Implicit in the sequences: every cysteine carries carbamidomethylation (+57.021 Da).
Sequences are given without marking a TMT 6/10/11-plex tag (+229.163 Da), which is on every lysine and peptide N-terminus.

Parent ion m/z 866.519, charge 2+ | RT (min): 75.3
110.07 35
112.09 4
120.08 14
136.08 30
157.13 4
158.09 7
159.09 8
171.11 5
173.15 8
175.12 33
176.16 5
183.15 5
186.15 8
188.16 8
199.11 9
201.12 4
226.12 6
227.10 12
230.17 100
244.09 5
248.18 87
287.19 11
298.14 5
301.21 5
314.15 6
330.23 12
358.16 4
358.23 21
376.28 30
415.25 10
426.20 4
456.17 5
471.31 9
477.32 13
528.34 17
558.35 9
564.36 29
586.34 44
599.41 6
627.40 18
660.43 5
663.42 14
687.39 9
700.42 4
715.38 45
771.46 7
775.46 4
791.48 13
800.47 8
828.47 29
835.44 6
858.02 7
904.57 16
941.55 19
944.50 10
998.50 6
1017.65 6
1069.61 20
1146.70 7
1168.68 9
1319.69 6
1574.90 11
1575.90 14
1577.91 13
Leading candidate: GALDEIIQVSTK, probability 0.99
Modifications: only the fixed ones; Calculated mass: 1731.0184 Da
Labelled peaks:
* 230.17 = intact tag
* 715.38 = b5
* 586.34 = b4
* 376.28 = y1
* 564.36 = y3
* 828.47 = b6
* 358.23 = b2
* 1069.61 = b8
* 941.55 = b7
* 904.57 = y6
* 663.42 = y4
* 791.48 = y5
* 477.32 = y2
* 330.23 = a2
* 287.19 = b1
* 558.35 = a4
* 471.31 = b3
* 687.39 = a5
* 1168.68 = b9
* 800.47 = a6
* 1146.70 = y8
* 1017.65 = y7
* 358.16 = int. LDE

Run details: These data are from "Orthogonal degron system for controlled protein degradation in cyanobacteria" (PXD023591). Material from Synechococcus elongatus PCC 7942 = FACHB-805 was analysed. The sample: strain: PCC 7942; method: TMT labelling, nanoLC-MS/MS Q Exactive HF-X, HCD DDA; mixed conditions: uninduced, 2 h induced, 4 h induced degron system (3 replicates each). Proteolysis was carried out with trypsin.